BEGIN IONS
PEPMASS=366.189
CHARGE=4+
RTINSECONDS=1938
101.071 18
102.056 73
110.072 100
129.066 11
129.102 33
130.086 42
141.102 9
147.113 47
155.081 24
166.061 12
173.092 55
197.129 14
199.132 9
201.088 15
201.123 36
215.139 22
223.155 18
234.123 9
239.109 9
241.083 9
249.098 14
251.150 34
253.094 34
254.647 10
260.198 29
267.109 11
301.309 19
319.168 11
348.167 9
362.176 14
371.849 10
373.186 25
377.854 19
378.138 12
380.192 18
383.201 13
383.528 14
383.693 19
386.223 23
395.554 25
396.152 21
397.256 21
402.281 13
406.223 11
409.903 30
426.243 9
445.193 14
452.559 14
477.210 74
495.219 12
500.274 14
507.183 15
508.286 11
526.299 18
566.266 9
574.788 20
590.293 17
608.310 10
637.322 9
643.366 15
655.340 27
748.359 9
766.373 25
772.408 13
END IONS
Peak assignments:
mz,ion
101.07,imm. Q
102.06,imm. E
110.07,imm. H
129.10,y_1-H2O
130.09,y_1-NH3
147.11,y_1
173.09,a_2
199.13,y_3++
201.09,b_2
254.65,y_4-H2O++
260.20,y_2
319.17,y_5-H2O++
378.14,EEH-H2O internal
380.19,EIH internal
383.20,y_6-H2O++
383.53,y_9+++
383.69,y_6-NH3++
396.15,EEH internal
397.26,y_3
495.22,EIHD internal
508.29,y_4-H2O
526.30,y_4
574.79,y_9++
655.34,y_5
766.37,y_6-NH3
Sequence: AEIHDLQEEHIK (confidence 99%)
PTMs: none | Chemical formula: C63H100N18O22 | Calculated mass: 1460.7260 Da | Intensity explained: 50% | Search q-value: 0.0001 | Source protein: Kinesin-like protein KIF3B (Kif3b, Q61771) | Position in protein: 553-564 | Measured neutral mass: 1460.727 Da

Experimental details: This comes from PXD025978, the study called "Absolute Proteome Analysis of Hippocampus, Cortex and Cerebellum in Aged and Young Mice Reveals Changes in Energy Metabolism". Sample species: Mus musculus. Recorded for this sample: strain: C57BL/10J; extract: SDS lysate, MED FASP LysC and trypsin digest. Protease for the digest: trypsin. Tandem mass spectra were obtained on Q Exactive HF by means of HCD fragmentation.